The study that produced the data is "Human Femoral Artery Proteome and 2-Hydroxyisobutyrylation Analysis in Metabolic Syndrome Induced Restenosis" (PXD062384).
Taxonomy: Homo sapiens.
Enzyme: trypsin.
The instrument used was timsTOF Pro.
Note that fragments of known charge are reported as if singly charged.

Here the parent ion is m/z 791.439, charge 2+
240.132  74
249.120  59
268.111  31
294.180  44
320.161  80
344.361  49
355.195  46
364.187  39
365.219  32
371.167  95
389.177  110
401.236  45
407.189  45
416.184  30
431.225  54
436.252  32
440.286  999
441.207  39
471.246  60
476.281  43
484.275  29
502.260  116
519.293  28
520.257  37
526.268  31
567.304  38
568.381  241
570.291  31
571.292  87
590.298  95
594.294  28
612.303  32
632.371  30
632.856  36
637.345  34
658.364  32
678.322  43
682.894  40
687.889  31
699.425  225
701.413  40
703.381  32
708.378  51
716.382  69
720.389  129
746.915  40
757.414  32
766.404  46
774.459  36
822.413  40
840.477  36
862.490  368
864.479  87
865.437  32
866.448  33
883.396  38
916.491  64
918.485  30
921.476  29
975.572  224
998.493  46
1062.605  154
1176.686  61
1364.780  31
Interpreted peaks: 294.18 internal-PPV, 320.16 b3, 364.19 internal-SLY, 389.18 b4-H2O, 407.19 b4, 440.29 y4, 502.26 b5-H2O, 520.26 internal-YMKP, 568.38 y5, 699.43 y6, 720.39 b7, 746.92 y13-H2O^2, 862.49 y7, 865.44 b8-H2O, 866.45 b8-H2O isotope, 975.57 y8, 1062.61 y9
Top candidate: AFTSLSLYMKPPVK
How sure: secure
Modifications: none
Theoretical neutral mass: 1580.8636 Da
Bond coverage: 8 of 13
Protein's organism: Homo sapiens
Observed mass: 1580.863 Da